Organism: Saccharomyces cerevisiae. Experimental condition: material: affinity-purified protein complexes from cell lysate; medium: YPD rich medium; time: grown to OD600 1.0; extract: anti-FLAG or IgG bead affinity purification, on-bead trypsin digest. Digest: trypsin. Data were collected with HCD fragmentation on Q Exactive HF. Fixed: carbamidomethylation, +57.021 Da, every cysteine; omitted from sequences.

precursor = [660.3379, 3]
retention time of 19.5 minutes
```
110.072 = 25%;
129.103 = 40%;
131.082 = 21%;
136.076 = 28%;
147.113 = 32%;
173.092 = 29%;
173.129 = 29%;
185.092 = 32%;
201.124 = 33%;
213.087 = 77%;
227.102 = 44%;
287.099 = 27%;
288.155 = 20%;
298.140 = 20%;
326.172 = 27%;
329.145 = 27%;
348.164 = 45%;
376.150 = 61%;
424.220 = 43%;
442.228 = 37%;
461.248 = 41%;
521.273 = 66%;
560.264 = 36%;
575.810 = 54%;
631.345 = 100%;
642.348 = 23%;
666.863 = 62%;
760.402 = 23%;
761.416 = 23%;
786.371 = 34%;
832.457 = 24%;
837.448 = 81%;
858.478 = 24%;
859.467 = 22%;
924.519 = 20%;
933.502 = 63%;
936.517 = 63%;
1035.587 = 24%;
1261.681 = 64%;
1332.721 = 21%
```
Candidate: GTPDYIAPEVVSTKPYNK
Confidence: very likely
Calculated monoisotopic mass: 1978.0048 Da; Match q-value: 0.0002; Neutral mass: 1977.992 Da; Specificity: one end was not made by the enzyme; Order not shown by the fragments: G1-I6, P8-E9, S12-K14
Explained peaks: y11 2+ at 631.345, y7 at 837.448, y4 at 521.273, y11 at 1261.681, y8 at 936.517, y12 2+ at 666.863, internal PDY at 376.150, y3 at 424.220, y1-H2O at 129.103, y1 at 147.113, Imm-Y at 136.076, internal PEV at 326.172, y9 at 1035.587, y12 at 1332.721, y2 2+ at 131.082, internal VST at 288.155, internal APE at 298.140